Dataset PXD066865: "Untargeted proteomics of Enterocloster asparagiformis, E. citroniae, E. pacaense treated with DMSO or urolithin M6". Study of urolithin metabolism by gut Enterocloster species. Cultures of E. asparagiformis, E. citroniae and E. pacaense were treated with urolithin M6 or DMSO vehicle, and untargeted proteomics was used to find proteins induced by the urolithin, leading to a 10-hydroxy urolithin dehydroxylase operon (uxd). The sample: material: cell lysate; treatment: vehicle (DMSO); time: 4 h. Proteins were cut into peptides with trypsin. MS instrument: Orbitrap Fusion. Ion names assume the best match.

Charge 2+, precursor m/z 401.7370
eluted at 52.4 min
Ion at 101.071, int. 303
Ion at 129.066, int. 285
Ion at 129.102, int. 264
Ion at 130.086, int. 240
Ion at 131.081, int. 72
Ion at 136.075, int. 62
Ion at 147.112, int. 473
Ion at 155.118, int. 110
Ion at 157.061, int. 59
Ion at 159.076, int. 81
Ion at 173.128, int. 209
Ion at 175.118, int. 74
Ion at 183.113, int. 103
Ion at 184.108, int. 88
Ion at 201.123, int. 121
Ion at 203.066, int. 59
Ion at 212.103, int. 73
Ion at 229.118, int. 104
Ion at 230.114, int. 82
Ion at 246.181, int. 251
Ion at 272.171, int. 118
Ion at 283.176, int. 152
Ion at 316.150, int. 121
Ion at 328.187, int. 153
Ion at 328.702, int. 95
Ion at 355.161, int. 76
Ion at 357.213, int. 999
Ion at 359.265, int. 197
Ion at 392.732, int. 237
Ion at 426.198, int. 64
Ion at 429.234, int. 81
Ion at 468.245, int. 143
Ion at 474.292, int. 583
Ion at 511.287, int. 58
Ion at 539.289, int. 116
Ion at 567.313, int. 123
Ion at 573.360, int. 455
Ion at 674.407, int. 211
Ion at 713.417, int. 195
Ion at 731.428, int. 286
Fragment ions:
ion	m/z
y1 +K	147.11
y2 +V	246.18
y3 +L	359.27
y4 +D	474.29
y5 +V	573.36
y6 +T	674.41
y7 +G	731.43
b2 +AG	129.07
b3 +T	230.11
y1-H2O	129.10
y1-NH3	130.09
y6-H2O^2	328.70
y7-H2O	713.42
y7-H2O^2	357.21
b3-H2O	212.10
b5-H2O	426.20
a2	101.07
precursor-H2O^2	392.73
internal GT-CO	131.08
internal GT	159.08
internal TV-CO	173.13
internal TV-H2O	183.11
internal TV	201.12
internal DL	229.12
internal TVD	316.15
internal VDL	328.19
internal TVDL	429.23
Leading candidate: AGTVDLVK
Confidence: firm
PTMs: none
Calculated mass: 801.4596 Da
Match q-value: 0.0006
Precursor neutral mass: 801.459 Da